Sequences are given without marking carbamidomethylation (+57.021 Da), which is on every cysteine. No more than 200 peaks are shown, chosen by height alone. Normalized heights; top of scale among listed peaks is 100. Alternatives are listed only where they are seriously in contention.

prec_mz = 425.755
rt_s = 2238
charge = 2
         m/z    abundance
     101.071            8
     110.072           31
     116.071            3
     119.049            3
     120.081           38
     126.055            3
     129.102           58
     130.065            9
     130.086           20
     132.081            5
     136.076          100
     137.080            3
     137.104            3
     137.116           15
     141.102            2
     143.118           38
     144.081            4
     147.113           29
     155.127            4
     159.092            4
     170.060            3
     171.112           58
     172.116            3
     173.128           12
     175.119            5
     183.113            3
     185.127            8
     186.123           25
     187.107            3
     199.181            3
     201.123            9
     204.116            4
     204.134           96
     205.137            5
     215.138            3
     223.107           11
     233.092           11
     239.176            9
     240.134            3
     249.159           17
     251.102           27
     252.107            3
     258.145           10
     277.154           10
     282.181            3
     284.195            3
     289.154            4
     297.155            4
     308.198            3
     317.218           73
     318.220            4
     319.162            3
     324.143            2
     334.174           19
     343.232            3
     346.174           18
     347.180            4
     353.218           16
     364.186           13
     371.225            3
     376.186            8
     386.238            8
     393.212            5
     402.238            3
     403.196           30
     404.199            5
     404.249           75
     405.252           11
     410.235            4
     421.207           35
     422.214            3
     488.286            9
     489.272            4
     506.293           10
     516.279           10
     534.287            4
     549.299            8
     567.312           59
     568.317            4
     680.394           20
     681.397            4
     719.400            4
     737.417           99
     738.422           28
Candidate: IGLYSLGK
Match probability: 0.99
Runners-up: none in contention
Elemental formula: C40H67N9O11
Share of listed intensity explained: 79%
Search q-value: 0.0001
Source protein: 5' exonuclease Apollo (DCLRE1B, Q9H816)
Protein's organism: Homo sapiens
Neutral mass: 849.495 Da
Order not fixed by the main ion series: none
Fragment ions: 129.102 is y1-H2O, 130.086 is y1-NH3, 136.076 is immonium Y, 137.080 is immonium Y isotope, 143.118 is a2, 147.113 is y1, 171.112 is b2, 172.116 is b2 isotope, 173.128 is SL-CO internal, 183.113 is SL-H2O internal, 186.123 is y2-H2O, 187.107 is y2-NH3, 201.123 is SL internal, 204.134 is y2, 205.137 is y2 isotope, 223.107 is YS-CO internal, 233.092 is YS-H2O internal, 240.134 is SLG-H2O internal, 249.159 is LY-CO internal, 251.102 is YS internal, 252.107 is YS internal isotope, 258.145 is SLG internal, 277.154 is LY internal, 284.195 is b3, 317.218 is y3, 318.220 is y3 isotope, 334.174 is GLY internal, 346.174 is LYS-H2O internal, 347.180 is LYS-H2O internal isotope, 364.186 is LYS internal, 386.238 is y4-H2O, 404.249 is y4, 405.252 is y4 isotope, 421.207 is GLYS internal, 422.214 is GLYS internal isotope, 506.293 is a5, 516.279 is b5-H2O, 534.287 is b5, 549.299 is y5-H2O, 567.312 is y5, 568.317 is y5 isotope, 680.394 is y6, 681.397 is y6 isotope, 719.400 is y7-H2O, 737.417 is y7, 738.422 is y7 isotope

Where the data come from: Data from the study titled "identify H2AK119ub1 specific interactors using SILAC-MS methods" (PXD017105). Sample from Homo sapiens. SILAC-labelled 293T nuclear extract; pull-down with biotinylated H2A or H2AK119ub1 mononucleosomes on streptavidin beads; light and heavy eluates combined, in-gel digested; nano-LC-MS/MS on Easy nLC 1000 with Q Exactive. Proteolysis was carried out with trypsin. Instrument: Q Exactive (fragmentation by HCD).